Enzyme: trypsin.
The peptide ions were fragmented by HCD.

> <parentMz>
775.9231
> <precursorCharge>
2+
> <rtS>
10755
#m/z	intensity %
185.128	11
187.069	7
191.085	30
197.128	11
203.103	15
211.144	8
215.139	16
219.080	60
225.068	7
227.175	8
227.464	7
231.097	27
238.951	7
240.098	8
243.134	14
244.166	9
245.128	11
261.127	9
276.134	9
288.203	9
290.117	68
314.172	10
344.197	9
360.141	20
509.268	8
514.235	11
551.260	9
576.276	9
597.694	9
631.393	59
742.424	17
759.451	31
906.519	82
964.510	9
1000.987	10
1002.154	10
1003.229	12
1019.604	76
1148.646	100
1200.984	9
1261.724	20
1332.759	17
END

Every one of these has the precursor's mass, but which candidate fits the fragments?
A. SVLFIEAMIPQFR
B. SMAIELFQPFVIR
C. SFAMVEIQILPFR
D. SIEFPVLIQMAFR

Choice B (SMAIELFQPFVIR). Matches among the b and y ions: 0 for A, 10 for B, 0 for C and 0 for D.

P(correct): 99%
Peak assignments: 185.128 int AI | 191.085 a2 | 215.139 int IE-28 | 219.080 b2 | 243.134 int IE | 245.128 int PF | 276.134 int FQ | 288.203 y2 | 290.117 b3 | 314.172 int AIE | 344.197 int PFV | 514.235 b5-18 | 631.393 y5 | 742.424 y6-17 | 759.451 y6 | 906.519 y7 | 1019.604 y8 | 1148.646 y9 | 1261.724 y10 | 1332.759 y11